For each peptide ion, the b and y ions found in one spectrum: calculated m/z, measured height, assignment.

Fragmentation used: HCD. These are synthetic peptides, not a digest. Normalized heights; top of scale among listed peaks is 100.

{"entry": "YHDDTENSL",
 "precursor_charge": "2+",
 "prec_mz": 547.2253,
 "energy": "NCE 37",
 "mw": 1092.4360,
 "mz_values": [110.071, 132.102, 219.134, 301.130, 416.156, 531.183, 632.231, 761.274, 875.317, 962.349],
 "intensity_values": [25, 50, 43, 100, 32, 28, 29, 35, 18, 4],
 "assignment": ["H immonium", "y1+", "y2+", "b2+", "b3+", "b4+", "b5+", "b6+", "b7+", "b8+"]}

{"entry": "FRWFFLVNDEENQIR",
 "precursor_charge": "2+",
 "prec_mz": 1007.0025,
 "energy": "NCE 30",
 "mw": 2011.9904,
 "mz_values": [175.119, 288.203, 304.177, 416.262, 490.256, 530.305, 637.325, 659.347, 784.393, 788.390, 863.405, 897.477, 903.417, 933.468, 996.545, 1017.460, 1110.588, 1116.528, 1225.615, 1229.612, 1354.658, 1376.680, 1483.700, 1523.749, 1709.828, 1838.886],
 "intensity_values": [36, 3, 26, 3, 3, 35, 5, 17, 11, 100, 9, 11, 11, 9, 21, 28, 9, 27, 78, 21, 15, 17, 20, 12, 20, 8],
 "assignment": ["y1+", "y2+", "b2+", "y3+", "b3+", "y4+", "b4+", "y5+", "b5+", "y6+", "b13++", "b6+", "y7+", "y14++", "b7+", "y8+", "b8+", "y9+", "b9+", "y10+", "b10+", "y11+", "b11+", "y12+", "y13+", "b14+"]}

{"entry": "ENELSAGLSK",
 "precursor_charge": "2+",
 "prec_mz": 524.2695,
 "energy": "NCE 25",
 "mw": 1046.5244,
 "mz_values": [147.113, 234.145, 244.093, 281.663, 338.205, 347.229, 373.135, 402.727, 404.250, 459.748, 475.287, 486.219, 562.320, 573.251, 675.404, 701.310, 804.446, 814.394, 918.489],
 "intensity_values": [4, 16, 10, 1, 1, 3, 9, 2, 20, 3, 29, 2, 100, 1, 37, 1, 23, 1, 2],
 "assignment": ["y1+", "y2+", "b2+", "y6++", "y7++", "y3+", "b3+", "y8++", "y4+", "y9++", "y5+", "b4+", "y6+", "b5+", "y7+", "b7+", "y8+", "b8+", "y9+"]}

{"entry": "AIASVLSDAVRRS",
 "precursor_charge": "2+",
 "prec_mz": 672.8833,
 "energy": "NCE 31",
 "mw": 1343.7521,
 "mz_values": [106.050, 185.128, 256.166, 262.151, 343.198, 395.712, 442.266, 452.254, 501.788, 545.304, 555.350, 580.823, 588.358, 620.362, 637.365, 642.382, 703.385, 757.409, 790.417, 903.501, 1002.569, 1083.616, 1089.601, 1160.638],
 "intensity_values": [5, 47, 25, 14, 25, 4, 29, 10, 10, 19, 8, 41, 100, 60, 15, 11, 9, 19, 15, 16, 3, 6, 5, 8],
 "assignment": ["y1+", "b2+", "b3+", "y2+", "b4+", "y7++", "b5+", "y8++", "y9++", "y10++", "b6+", "y11++", "y5+", "b12++", "y12++", "b7+", "y6+", "b8+", "y7+", "y8+", "y9+", "b11+", "y10+", "y11+"]}

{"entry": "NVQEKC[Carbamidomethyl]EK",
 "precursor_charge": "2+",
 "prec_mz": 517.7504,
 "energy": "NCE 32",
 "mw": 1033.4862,
 "mz_values": [147.113, 214.119, 276.155, 342.177, 411.195, 436.186, 460.729, 471.220, 564.281, 599.315, 693.324, 759.345, 821.382, 888.388, 920.451],
 "intensity_values": [22, 41, 4, 8, 17, 30, 47, 4, 27, 2, 47, 3, 100, 5, 4],
 "assignment": ["y1+", "b2+", "y2+", "b3+", "y6++", "y3+", "y7++", "b4+", "y4+", "b5+", "y5+", "b6+", "y6+", "b7+", "y7+"]}

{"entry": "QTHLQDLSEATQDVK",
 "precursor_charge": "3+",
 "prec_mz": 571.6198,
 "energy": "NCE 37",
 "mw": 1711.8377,
 "mz_values": [147.113, 230.114, 246.181, 295.661, 304.661, 361.208, 362.175, 367.172, 480.257, 489.267, 590.314, 608.315, 661.352, 723.342, 790.394, 836.426, 877.426, 923.458, 990.510, 1052.501, 1105.537],
 "intensity_values": [49, 18, 76, 17, 3, 41, 22, 34, 34, 26, 84, 17, 100, 84, 47, 21, 69, 7, 3, 4, 5],
 "assignment": ["y1+", "b2+", "y2+", "y5++", "b5++", "y3+", "b6++", "b3+", "b4+", "y4+", "y5+", "b5+", "y6+", "b6+", "y7+", "b7+", "y8+", "b8+", "y9+", "b9+", "y10+"]}

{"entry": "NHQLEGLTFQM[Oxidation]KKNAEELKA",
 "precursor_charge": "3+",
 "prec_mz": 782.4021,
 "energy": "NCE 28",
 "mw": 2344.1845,
 "mz_values": [218.150, 252.109, 331.234, 380.168, 460.277, 493.252, 515.798, 584.791, 589.316, 589.319, 622.294, 653.345, 726.879, 774.399, 777.403, 786.404, 792.400, 843.425, 862.456, 893.448, 902.494, 926.977, 983.519, 1007.986, 1040.516, 1047.549, 1064.528],
 "intensity_values": [30, 100, 15, 29, 7, 10, 2, 3, 5, 5, 11, 3, 5, 8, 48, 4, 7, 3, 17, 8, 10, 23, 44, 14, 4, 52, 18],
 "assignment": ["y2+", "b2+", "y3+", "b3+", "y4+", "b4+", "y9++", "b10++", "y10++", "y5+", "b5+", "y11++", "y12++", "y7+", "y13++", "b13++", "b7+", "b14++", "y15++", "b8+", "y8+", "y16++", "y17++", "b17++", "b9+", "y18++", "b18++"]}

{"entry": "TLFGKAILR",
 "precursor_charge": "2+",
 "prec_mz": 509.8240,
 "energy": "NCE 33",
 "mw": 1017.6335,
 "mz_values": [175.119, 215.139, 288.203, 300.713, 329.224, 362.207, 401.287, 402.758, 419.229, 459.300, 472.324, 547.324, 600.419, 618.361, 657.441, 731.445, 804.509, 844.529, 917.593],
 "intensity_values": [13, 39, 3, 5, 7, 3, 7, 75, 1, 15, 28, 1, 10, 2, 64, 1, 100, 1, 2],
 "assignment": ["y1+", "b2+", "y2+", "y5++", "y6++", "b3+", "y3+", "y7++", "b4+", "y8++", "y4+", "b5+", "y5+", "b6+", "y6+", "b7+", "y7+", "b8+", "y8+"]}

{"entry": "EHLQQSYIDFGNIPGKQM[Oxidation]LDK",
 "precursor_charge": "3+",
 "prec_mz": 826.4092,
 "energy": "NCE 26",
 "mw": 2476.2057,
 "mz_values": [147.113, 262.140, 267.109, 362.175, 380.193, 466.747, 508.251, 636.310, 682.356, 723.342, 773.370, 796.411, 932.487, 985.488, 999.489, 1049.517, 1106.059, 1114.516, 1432.649],
 "intensity_values": [17, 9, 44, 16, 24, 56, 16, 12, 14, 15, 15, 15, 100, 15, 14, 17, 15, 20, 11],
 "assignment": ["y1+", "y2+", "b2+", "b6++", "b3+", "y8++", "b4+", "b5+", "y12++", "b6+", "b13++", "y14++", "y8+", "y17++", "b8+", "y18++", "y19++", "b9+", "b12+"]}

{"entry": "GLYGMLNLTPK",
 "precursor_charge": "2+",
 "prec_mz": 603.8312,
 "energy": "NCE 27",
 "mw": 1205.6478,
 "mz_values": [147.113, 171.113, 244.166, 334.176, 345.213, 391.198, 408.736, 458.297, 518.778, 522.238, 572.340, 575.320, 635.322, 685.424, 749.365, 816.465, 862.449, 873.486, 963.497, 1036.550],
 "intensity_values": [3, 14, 36, 8, 22, 8, 4, 4, 52, 4, 23, 2, 2, 39, 1, 26, 3, 100, 3, 54],
 "assignment": ["y1+", "b2+", "y2+", "b3+", "y3+", "b4+", "y7++", "y4+", "y9++", "b5+", "y5+", "y10++", "b6+", "y6+", "b7+", "y7+", "b8+", "y8+", "b9+", "y9+"]}

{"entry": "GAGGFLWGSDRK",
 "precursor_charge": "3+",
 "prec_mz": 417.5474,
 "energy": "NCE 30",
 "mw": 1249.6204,
 "mz_values": [129.066, 147.113, 152.111, 186.087, 243.109, 281.651, 303.214, 374.690, 418.241, 431.233, 504.767, 505.273, 533.277, 561.788, 562.294, 748.374, 861.458],
 "intensity_values": [30, 2, 1, 2, 1, 2, 13, 12, 4, 12, 3, 11, 8, 22, 100, 88, 15],
 "assignment": ["b2+", "y1+", "y2++", "b3+", "b4+", "y5++", "y2+", "y6++", "y3+", "y7++", "y8++", "y4+", "y9++", "y10++", "y5+", "y6+", "y7+"]}